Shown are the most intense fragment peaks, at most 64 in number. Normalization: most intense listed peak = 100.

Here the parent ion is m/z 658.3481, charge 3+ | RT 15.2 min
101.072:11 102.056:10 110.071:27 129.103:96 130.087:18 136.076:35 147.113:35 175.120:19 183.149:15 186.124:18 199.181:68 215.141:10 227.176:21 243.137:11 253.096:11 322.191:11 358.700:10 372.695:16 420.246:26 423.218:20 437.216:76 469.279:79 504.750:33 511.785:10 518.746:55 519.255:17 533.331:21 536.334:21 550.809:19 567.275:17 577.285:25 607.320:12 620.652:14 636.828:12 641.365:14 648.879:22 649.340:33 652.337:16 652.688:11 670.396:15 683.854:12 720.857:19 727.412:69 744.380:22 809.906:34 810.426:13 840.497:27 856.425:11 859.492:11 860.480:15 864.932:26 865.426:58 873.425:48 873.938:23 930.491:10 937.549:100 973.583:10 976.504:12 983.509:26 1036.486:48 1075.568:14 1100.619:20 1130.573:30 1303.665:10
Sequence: LIQHDHEYPLGHITTAK (confident, 99%)
Modified residues: none | Formula: C89H137N25O26 | Calculated mass: 1972.0167 Da | Precursor mass error: +2.9 ppm | Matched intensity: 71% | Bond coverage: 13 of 16 | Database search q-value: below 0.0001 | Taxon: Methanococcus maripaludis | Order not fixed by the main ion series: H4-D5, T14-A16
Identified fragments:
  937.549 y9
  129.103 y1-H2O
  469.279 y9^2
  437.216 b7^2
  727.412 y7
  199.181 a2
  865.426 y15-NH3^2
  518.746 b8^2
  873.425 b7
  1036.486 b8
  147.113 y1
  136.076 immonium Y
  809.906 y14^2
  110.071 immonium H
  840.497 y8
  420.246 y4
  864.932 y15-H2O^2
  873.938 y15^2
  744.380 b6
  227.176 b2
  533.331 y5
  1100.619 y10
  720.857 b12^2
  550.809 y10^2
  130.087 y1-NH3
  567.275 b9^2
  372.695 b6^2
  670.396 y6
  620.652 y16^3
  607.320 b5
  683.854 y12^2
  101.072 immonium Q
  253.096 int(HD)
  102.056 immonium E
  215.141 int(IT)

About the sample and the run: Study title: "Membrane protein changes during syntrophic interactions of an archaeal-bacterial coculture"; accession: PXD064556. The study covers Nitratidesulfovibrio vulgaris str. Hildenborough and Methanococcus maripaludis S2. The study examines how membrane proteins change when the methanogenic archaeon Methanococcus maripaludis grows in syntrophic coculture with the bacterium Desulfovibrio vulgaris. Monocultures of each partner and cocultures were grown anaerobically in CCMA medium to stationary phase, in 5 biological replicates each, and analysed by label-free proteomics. Enzymatic digestion was performed using trypsin. Spectra were acquired by HCD fragmentation; the instrument was Orbitrap Exploris 480.